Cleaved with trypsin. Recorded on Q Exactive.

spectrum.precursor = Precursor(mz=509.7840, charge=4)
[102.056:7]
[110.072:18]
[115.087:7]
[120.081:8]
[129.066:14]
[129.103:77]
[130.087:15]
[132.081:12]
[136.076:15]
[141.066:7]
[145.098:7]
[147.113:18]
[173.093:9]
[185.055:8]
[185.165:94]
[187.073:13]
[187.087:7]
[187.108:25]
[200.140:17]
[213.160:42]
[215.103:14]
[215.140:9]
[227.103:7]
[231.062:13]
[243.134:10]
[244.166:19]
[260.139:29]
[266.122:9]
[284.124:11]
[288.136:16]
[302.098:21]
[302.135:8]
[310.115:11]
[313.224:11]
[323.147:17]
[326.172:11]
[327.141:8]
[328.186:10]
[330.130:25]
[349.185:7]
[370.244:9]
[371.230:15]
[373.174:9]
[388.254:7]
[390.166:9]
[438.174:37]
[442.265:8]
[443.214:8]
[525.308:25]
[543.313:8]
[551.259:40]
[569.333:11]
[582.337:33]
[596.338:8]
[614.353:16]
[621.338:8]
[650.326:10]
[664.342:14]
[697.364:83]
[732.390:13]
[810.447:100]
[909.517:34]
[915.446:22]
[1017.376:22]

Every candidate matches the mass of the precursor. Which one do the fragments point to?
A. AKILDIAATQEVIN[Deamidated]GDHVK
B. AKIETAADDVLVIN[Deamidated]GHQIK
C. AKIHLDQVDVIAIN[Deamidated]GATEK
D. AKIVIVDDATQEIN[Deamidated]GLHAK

Answer B: AKIETAADDVLVIN[Deamidated]GHQIK.

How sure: confident
Marked peaks:
  102.056 imm E
  110.072 imm H
  129.103 y1-18
  130.087 y1-17
  147.113 y1
  200.140 b2
  284.124 int(ETA-18)
  302.098 int(ADD)
  302.135 int(ETA)
  310.115 int(N[Deamidated]GH)
  313.224 b3
  323.147 int(GHQ)
  328.186 int(DVL)
  330.130 int(DDV)
  349.185 y6(2+)
  370.244 y3-18
  371.230 y3-17
  373.174 int(ETAA)
  388.254 y3
  438.174 int(N[Deamidated]GHQ)
  442.265 b4
  443.214 int(DDVL)
  543.313 b5
  582.337 y5
  596.338 b6-18
  614.353 b6
  697.364 y6
  810.447 y7
  909.517 y8
  915.446 b9